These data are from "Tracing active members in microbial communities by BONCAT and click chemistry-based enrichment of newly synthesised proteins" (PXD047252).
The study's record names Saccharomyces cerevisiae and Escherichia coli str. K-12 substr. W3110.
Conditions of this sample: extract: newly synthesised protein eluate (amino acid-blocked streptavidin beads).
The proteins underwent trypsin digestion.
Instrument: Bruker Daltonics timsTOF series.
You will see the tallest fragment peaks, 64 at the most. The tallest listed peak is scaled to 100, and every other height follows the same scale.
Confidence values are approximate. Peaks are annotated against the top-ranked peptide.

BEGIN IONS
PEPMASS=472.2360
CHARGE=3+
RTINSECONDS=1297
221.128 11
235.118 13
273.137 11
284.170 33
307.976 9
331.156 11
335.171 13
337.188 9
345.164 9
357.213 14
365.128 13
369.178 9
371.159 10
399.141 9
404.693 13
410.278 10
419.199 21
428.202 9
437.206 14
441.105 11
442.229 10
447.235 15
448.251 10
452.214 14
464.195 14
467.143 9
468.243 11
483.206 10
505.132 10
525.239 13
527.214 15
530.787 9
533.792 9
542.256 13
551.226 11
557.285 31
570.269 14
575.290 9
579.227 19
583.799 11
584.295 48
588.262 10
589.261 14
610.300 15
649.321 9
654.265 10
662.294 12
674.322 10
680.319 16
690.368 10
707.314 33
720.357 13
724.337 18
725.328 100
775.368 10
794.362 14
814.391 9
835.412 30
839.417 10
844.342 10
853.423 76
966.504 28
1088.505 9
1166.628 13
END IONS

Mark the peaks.
- 725.328: y5
- 853.423: y6
- 707.314: y5-H2O
- 284.170: y2
- 835.412: y6-H2O
- 966.504: y7
- 447.235: y3
- 610.300: y4
- 357.213: int IKD
- 464.195: int YYH
- 583.799: y9²⁺
- 221.128: a2
- 575.290: y9-NH3²⁺
- 337.188: b6-NH3²⁺

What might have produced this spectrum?
TFAEIKDYYHK, probability 99%

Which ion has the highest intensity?
m/z 725.328 is due to y5, that is, the last 5 residues (DYYHK), charge 1+.

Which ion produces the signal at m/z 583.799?
The signal at m/z 583.799 is annotated y9²⁺: the last 9 residues (AEIKDYYHK), charge 2+.

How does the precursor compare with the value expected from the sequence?
That is an error of -4.7 ppm, since the calculated m/z is 472.2382.

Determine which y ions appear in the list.
y2, y3, y4, y5, y6, y7 and y9.